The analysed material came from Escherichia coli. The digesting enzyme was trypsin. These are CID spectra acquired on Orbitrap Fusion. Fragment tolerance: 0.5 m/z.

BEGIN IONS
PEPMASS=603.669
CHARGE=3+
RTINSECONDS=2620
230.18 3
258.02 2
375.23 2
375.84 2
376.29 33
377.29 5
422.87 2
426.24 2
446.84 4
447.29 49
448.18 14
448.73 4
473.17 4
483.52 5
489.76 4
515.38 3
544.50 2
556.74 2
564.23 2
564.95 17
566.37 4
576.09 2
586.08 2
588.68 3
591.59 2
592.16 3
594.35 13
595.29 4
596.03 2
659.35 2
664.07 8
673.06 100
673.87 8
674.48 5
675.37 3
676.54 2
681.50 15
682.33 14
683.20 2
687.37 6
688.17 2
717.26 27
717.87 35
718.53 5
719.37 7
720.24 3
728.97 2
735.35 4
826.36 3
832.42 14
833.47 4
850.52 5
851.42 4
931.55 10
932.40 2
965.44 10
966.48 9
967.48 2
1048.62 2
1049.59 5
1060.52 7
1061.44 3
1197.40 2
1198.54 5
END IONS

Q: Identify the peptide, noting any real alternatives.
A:
#1 [TMT6plex]-ATITAYDYSFAK[TMT6plex], high, 99%

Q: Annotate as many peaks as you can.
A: 376.29 y1, 377.29 y1 13C, 447.29 y2, 448.18 y2 13C, 515.38 b3, 564.95 b8²⁺, 594.35 y3, 595.29 y3 13C, 659.35 a5, 673.06 b10-H2O²⁺, 681.50 y4, 687.37 b5, 688.17 b5 13C, 717.26 b11²⁺, 832.42 b6-H2O, 833.47 b6-H2O 13C, 850.52 b6, 851.42 b6 13C, 965.44 b7

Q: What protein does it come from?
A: 3-methyl-2-oxobutanoate hydroxymethyltransferase (panB, Q8X929), residues 20 to 31.

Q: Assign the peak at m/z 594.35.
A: It is y3 at m/z 594.35: the last 3 residues (FAK), charge 1+.

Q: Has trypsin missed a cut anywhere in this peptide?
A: No missed cleavages.

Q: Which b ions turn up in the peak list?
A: b3, b5, b6, b7, b8 and b11.